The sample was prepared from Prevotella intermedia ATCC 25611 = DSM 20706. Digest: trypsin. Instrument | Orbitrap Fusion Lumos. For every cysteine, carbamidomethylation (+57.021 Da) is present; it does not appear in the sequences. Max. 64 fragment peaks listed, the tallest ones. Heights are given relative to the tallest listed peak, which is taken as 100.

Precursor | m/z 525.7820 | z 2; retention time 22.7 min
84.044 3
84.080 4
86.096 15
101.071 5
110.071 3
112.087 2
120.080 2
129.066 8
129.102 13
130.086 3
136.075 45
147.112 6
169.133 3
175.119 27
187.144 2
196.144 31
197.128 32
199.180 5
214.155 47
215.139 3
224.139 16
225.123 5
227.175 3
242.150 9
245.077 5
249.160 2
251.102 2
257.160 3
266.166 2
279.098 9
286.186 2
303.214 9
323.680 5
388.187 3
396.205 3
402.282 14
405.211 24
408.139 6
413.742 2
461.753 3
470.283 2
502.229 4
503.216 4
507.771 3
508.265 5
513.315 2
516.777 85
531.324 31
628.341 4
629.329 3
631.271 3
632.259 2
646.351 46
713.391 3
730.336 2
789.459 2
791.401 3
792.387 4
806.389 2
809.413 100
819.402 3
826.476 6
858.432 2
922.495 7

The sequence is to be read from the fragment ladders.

Precursor m/z 525.7820 at 2+ works out to 1049.549 Da neutral mass.

y fragments, read from the C-terminus, starting with one water and one proton (19.018):
y1 175.119: +156.101 = R
y2 303.214: +128.095 = K
y3 402.282: +99.068 = V
y4 531.324: +129.042 = E
y5 646.351: +115.027 = D
y6 809.413: +163.062 = Y
y7 922.495: +113.082 = L/I
Beyond the last y ion, up to the whole peptide (MH+): 128.06 = Q

Reading from the N-terminal end, the b series starts at a proton (1.007):
b2 242.150: +241.143 = tentatively L/I + Q, order unknown
b3 405.211: +163.061 = Y

Matched peptide: QIYDEVKR. Calculated mass: 1049.551 Da. Caveat: nothing in these steps tells L from I.

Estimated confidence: 0.99
Annotation: 175.12: y1, 303.21: y2, 402.28: y3, 531.32: y4, 266.17: y4(2+), 646.35: y5, 323.68: y5(2+), 809.41: y6, 922.50: y7, 461.75: y7(2+), 242.15: b2, 405.21: b3, 286.19: y2-NH3, 513.32: y4-H2O, 257.16: y4-H2O(2+), 628.34: y5-H2O, 629.33: y5-NH3, 791.40: y6-H2O, 792.39: y6-NH3, 396.21: y6-H2O(2+), 224.14: b2-H2O, 225.12: b2-NH3, 388.19: b3-NH3, 502.23: b4-H2O, 503.22: b4-NH3, 631.27: b5-H2O, 632.26: b5-NH3, 730.34: b6-H2O, 858.43: b7-H2O, 101.07: a1, 214.16: a2, 516.78: parent-H2O(2+), 245.08: int. DE, 251.10: int. YD-CO, 279.10: int. YD, 408.14: int. YDE, 84.04: immonium E-H2O, 84.08: immonium K-NH3, 86.10: immonium L/I, 112.09: immonium R-NH3, 136.08: immonium Y